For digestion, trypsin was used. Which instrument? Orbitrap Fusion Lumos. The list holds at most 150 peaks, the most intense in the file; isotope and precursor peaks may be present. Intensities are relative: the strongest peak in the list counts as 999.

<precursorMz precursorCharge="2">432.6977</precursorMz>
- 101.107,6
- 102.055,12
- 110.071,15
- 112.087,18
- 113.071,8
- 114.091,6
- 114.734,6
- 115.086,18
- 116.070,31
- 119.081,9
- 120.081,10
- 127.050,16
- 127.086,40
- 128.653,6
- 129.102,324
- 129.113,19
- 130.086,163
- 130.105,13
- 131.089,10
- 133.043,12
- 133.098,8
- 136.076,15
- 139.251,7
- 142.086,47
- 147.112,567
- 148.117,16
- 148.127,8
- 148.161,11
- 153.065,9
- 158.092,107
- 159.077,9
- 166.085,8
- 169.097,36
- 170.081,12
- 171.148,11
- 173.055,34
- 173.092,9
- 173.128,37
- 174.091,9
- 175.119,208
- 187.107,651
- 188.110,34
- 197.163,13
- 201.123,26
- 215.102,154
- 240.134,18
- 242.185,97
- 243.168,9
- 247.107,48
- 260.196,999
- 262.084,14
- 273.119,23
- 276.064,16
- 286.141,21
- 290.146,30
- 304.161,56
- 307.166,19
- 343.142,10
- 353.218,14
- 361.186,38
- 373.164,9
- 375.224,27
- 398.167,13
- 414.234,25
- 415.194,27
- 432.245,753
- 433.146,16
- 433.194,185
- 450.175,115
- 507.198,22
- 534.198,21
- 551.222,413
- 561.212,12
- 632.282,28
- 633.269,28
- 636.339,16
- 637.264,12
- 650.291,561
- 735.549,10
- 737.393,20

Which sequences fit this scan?
* DVVTC[Carbamidomethyl]DR (0.98)

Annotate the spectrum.
112.087: imm. R-NH3
129.113: imm. R
133.043: imm. C(cam)
158.092: y1-NH3
173.128: internal-VT-CO
175.119: y1
187.107: a2
188.110: a2 isotope
201.123: internal-VT
215.102: b2
262.084: internal-TC[Carbamidomethyl]
273.119: y2-NH3
276.064: internal-C[Carbamidomethyl]D
290.146: y2
450.175: y3
534.198: y4-NH3
551.222: y4
632.282: y5-H2O
633.269: y5-NH3
650.291: y5

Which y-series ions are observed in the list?
y1, y2, y3, y4 and y5.

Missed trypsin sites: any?
None.

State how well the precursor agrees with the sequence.
Taking 432.6976 as the calculated m/z, the error equals +0.2 ppm.